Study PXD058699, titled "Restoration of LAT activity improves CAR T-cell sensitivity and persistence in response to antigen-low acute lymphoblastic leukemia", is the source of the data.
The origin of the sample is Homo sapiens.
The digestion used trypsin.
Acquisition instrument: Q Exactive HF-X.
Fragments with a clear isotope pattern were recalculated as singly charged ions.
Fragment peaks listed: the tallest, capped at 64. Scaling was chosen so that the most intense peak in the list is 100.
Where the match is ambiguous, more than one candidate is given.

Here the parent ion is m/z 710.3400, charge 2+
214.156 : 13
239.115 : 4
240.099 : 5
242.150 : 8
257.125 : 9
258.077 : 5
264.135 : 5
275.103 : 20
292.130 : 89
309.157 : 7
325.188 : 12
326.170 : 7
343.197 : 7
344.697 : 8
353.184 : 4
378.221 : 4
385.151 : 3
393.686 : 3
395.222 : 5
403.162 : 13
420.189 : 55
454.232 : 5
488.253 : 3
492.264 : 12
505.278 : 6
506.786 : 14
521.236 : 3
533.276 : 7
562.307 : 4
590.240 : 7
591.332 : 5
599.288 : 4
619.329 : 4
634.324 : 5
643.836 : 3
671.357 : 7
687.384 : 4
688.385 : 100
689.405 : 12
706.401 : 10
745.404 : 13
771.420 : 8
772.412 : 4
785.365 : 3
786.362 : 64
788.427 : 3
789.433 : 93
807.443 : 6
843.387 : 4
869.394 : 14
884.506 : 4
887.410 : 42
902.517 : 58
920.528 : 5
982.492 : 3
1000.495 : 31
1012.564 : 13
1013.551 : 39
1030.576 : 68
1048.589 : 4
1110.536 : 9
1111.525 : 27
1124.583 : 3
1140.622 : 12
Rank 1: YQQITPVNQS[Phospho]R[Label:13C(6)]
Conf.: 99%
Mods: phosphorylation on S10 and a heavy SILAC label on R11; Mass error: +0.3 ppm; Bonds covered: 5 of 10; Taxon: Homo sapiens
Matched peaks:
214.156,internal QI-CO
242.150,internal QI
257.125,internal QQ
264.135,a2
275.103,b2-NH3
292.130,b2
325.188,internal QIT-H2O
343.197,internal QIT
344.697,y6-H3PO4²⁺
378.221,y3-H3PO4
393.686,y6²⁺
395.222,y7-H3PO4²⁺
403.162,b3-NH3
420.189,b3
492.264,y4-H3PO4
505.278,a4
533.276,b4
590.240,y4
591.332,y5-H3PO4
634.324,b5
688.385,y6-H3PO4
786.362,y6
789.433,y7-H3PO4
869.394,y7-H2O
887.410,y7
902.517,y8-H3PO4
982.492,y8-H2O
1000.495,y8
1030.576,y9-H3PO4
1110.536,y9-H2O
1111.525,y9-NH3